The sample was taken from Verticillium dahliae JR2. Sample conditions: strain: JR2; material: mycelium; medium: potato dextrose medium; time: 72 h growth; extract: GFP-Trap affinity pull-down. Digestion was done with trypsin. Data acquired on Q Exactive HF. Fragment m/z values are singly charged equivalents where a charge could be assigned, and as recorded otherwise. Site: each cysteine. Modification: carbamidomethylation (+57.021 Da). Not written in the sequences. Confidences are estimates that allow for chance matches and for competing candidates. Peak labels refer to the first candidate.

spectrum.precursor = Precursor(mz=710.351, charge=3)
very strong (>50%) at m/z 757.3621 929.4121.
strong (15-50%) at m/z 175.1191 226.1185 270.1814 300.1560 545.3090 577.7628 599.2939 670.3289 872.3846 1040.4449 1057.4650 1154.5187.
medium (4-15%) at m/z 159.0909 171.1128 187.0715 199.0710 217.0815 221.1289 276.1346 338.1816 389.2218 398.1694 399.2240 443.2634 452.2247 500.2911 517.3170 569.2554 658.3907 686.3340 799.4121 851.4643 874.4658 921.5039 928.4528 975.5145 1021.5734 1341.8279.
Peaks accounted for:
m/z 175.1191: y1
m/z 338.1816: y2
m/z 452.2247: y3
m/z 599.2939: y4
m/z 670.3289: y5
m/z 757.3621: y6
m/z 872.3846: y7
m/z 929.4121: y8
m/z 1057.4650: y9
m/z 1154.5187: y10
m/z 577.7628: y10^2+
m/z 171.1128: b2
m/z 270.1814: b3
m/z 545.3090: b6
m/z 658.3907: b7
m/z 874.4658: b9
m/z 975.5145: b10
m/z 1040.4449: y9-NH3
m/z 569.2554: y10-NH3^2+
m/z 199.0710: int TD-H2O
m/z 217.0815: int TD
m/z 226.1185: int PQ
m/z 276.1346: int AGF
m/z 398.1694: int PQGD
Peptide: LGVAGFITDTPQGDSAFNYR
Conf.: confident, 99%
Formula: C95H141N25O31
Matched intensity: 79%
Bonds covered: 15 of 19
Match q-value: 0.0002
From protein: 37S ribosomal protein mrp51 (BJF96_g8574, A0A2J8F1V8)
Protein positions: 333-352
Residues the ladder does not order: L1-G2, A4-F6, T8-D9